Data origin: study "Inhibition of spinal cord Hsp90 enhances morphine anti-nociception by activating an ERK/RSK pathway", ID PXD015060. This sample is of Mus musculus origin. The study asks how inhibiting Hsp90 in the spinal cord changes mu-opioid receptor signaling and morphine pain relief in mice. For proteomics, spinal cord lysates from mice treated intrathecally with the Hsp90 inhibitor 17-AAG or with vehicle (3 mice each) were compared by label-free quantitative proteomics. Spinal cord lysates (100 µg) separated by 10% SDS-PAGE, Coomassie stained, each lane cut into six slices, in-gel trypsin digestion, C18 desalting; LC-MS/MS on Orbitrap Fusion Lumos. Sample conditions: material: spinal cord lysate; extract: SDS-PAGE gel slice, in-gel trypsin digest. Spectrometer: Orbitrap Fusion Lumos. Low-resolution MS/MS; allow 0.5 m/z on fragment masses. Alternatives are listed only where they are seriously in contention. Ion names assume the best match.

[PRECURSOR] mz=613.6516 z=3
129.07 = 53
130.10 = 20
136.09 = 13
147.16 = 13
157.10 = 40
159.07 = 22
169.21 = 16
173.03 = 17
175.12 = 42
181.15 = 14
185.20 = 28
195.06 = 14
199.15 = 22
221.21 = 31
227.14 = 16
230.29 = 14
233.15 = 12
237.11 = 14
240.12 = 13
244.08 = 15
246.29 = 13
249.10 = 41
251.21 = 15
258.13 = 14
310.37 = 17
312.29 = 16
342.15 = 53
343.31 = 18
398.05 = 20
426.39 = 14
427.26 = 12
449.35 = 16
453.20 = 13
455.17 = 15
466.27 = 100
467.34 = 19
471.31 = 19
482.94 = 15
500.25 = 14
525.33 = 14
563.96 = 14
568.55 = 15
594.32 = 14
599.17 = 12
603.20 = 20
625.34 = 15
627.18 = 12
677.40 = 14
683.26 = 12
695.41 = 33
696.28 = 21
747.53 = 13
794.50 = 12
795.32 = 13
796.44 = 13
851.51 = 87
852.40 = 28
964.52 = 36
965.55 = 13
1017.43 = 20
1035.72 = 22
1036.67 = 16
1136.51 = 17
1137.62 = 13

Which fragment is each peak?
- y1 +R, 175.12
- y2 +H, 312.29
- y3^2 +G, 185.20
- y4 +P, 466.27
- y5 +K, 594.32
- y6 +T, 695.41
- y7 +V, 794.50
- y8 +G, 851.51
- y8^2, 426.39
- y9 +I, 964.52
- y9^2, 482.94
- y10 +A, 1035.72
- y12^2 +LT, 625.34
- y14^2 +ED, 747.53
- b2 +M[Oxidation]T, 249.10
- y1-H2O, 157.10
- y6-H2O, 677.40
- a2, 221.21
- y4 13C, 467.34
- y8 13C, 852.40
- y9 13C, 965.55
- y10 13C, 1036.67

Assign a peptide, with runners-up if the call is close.
* M[Oxidation]TPEDLTAIGVTKPGHR, probability 99%

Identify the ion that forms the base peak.
Peak at m/z 466.27, assigned y4: the last 4 residues (PGHR), charge 1+.

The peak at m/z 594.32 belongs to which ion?
The ion at m/z 594.32 is y5, corresponding to the last 5 residues (KPGHR), charge 1+.

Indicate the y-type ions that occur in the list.
y1, y2, y3, y4, y5, y6, y7, y8, y9, y10, y12 and y14.

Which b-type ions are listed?
b2.